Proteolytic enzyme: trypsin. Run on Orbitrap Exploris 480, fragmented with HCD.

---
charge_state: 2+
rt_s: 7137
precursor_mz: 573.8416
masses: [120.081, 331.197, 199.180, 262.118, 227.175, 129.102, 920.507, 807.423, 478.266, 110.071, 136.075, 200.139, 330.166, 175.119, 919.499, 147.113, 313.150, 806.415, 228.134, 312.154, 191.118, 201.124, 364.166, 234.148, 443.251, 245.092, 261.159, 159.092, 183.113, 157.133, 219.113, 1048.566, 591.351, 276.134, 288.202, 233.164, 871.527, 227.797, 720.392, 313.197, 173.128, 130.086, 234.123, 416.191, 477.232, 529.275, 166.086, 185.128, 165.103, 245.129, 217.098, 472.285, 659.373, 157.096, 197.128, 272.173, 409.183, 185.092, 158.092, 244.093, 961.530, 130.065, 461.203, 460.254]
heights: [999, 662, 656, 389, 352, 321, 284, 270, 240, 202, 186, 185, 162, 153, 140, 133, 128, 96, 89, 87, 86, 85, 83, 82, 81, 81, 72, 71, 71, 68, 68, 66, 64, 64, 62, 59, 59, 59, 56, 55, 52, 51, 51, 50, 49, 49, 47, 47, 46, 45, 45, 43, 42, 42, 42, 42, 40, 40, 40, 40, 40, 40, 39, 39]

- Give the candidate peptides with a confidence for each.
  LLLSEIFPSK
Conf.: 0.99
Could also be: none found

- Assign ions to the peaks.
  147.113 y1 | 331.197 y3 | 478.266 y4 | 591.351 y5 | 720.392 y6 | 807.423 y7 | 920.507 y8 | 227.175 b2 | 129.102 y1-18 | 130.086 y1-17 | 460.254 y4-18 | 199.180 a2 | 157.096 int PS-28 | 173.128 int LS-28 | 183.113 int LS-18 | 185.092 int PS | 201.124 int LS | 233.164 int IF-28 | 245.129 int FP | 261.159 int IF | 312.154 int LSE-18 | 330.166 int LSE | 443.251 int LLSE | 477.232 int SEIF | 120.081 imm F

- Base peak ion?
  The peak at m/z 120.081 belongs to imm F, i.e. the immonium ion of phenylalanine.

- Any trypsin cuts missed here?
  Count: 0.

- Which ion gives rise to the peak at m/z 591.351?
  m/z 591.351 is labelled y5, which refers to the last 5 residues (IFPSK), charge 1+.

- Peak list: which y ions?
  y1, y3, y4, y5, y6, y7 and y8.